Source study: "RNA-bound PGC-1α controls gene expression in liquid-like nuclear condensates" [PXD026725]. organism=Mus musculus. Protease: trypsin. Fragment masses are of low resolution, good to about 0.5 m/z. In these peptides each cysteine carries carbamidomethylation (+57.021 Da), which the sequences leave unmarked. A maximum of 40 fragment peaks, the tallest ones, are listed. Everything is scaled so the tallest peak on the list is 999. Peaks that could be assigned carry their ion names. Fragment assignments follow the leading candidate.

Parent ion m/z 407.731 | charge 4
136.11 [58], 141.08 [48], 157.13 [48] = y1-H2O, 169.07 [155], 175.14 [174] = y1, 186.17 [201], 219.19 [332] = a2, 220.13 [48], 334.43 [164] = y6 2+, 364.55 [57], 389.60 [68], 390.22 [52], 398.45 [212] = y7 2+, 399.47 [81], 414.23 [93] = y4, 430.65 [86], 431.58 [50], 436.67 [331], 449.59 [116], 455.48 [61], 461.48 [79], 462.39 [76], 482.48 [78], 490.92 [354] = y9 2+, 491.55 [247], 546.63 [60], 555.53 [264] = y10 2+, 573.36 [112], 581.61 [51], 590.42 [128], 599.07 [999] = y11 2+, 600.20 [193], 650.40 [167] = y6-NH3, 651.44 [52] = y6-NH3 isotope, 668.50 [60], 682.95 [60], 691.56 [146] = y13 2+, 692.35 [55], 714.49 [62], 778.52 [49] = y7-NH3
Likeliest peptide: FVGQSEGKKPRPAAR
Confidence: 0.99
PTMs: none | Formula: C71H118N24O20 | Calculated monoisotopic mass: 1626.8954 Da | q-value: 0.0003 | Species: Mus musculus